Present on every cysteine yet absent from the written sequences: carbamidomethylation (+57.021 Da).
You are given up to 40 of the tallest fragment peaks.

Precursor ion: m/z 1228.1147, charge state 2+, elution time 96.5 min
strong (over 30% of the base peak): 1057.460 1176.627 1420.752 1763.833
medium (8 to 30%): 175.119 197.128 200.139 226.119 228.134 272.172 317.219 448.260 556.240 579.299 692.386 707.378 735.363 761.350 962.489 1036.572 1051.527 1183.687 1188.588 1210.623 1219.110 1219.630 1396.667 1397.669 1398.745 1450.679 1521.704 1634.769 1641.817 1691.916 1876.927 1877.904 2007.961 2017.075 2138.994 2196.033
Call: EIE(-h2o)MASEERPPAQALEIMMGLK
Certainty: 40%
Runners-up: E(-h2o)IEMASEERPPAQALEIMMGLK - 40%; something unlisted - 20%
The fragments leave the site open.
Ion assignments, assuming the first:
| m/z | ion |
|---|---|
| 317.219 | y3 |
| 448.260 | y4 |
| 556.240 | b5 |
| 579.299 | y5 |
| 692.386 | y6 |
| 761.350 | b14++ |
| 1051.527 | y19++ |
| 1057.460 | b9 |
| 1219.110 | parent-H2O++ |
| 1398.745 | y13 |
| 1450.679 | b13 |
| 1521.704 | b14 |
| 1634.769 | b15 |
| 1763.833 | b16 |
| 1876.927 | b17 |
| 2007.961 | b18 |
| 2138.994 | b19 |
| 2196.033 | b20 |

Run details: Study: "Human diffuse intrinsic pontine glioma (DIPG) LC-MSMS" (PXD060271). The sample comes from Homo sapiens. Sample conditions: material: cells; extract: anti-Flag immunoprecipitation. Digested with trypsin. Fragmentation: HCD; instrument: Q Exactive HF.